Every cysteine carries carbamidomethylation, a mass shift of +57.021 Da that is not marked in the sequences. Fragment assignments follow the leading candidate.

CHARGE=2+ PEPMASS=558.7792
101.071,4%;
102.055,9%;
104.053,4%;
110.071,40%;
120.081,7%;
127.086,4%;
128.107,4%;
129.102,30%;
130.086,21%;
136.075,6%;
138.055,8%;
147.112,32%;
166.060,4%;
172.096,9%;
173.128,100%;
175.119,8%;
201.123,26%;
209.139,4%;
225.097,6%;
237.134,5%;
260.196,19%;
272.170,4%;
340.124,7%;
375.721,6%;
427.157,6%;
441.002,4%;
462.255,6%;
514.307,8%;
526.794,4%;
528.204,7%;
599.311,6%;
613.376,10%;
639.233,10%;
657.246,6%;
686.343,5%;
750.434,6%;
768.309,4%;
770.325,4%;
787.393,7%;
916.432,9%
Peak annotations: 147.112 (y1 +K), 260.196 (y2 +I), 462.255 (y4 +SD), 599.311 (y5 +H), 686.343 (y6 +S), 787.393 (y7 +T), 916.432 (y8 +E), 201.123 (b2 +SL), 129.102 (y1-18), 130.086 (y1-17), 173.128 (a2), 225.097 (internal-SH), 340.124 (internal-HSD), 427.157 (internal-SHSD), 102.055 (immonium E), 110.071 (immonium H)
Top hit: SLETSHSDIK
How sure: 99%
Monoisotopic mass: 1115.5459 Da; Share of listed intensity explained: 70%; Bond coverage: 7 of 9; Measured neutral mass: 1115.544 Da; Residues the ladder does not order: S1-L2, S7-D8

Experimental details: The sample derives from Rattus norvegicus. Conditions of this sample: method: nanoLC-MS/MS, data-dependent acquisition, label-free. The digest was prepared with trypsin.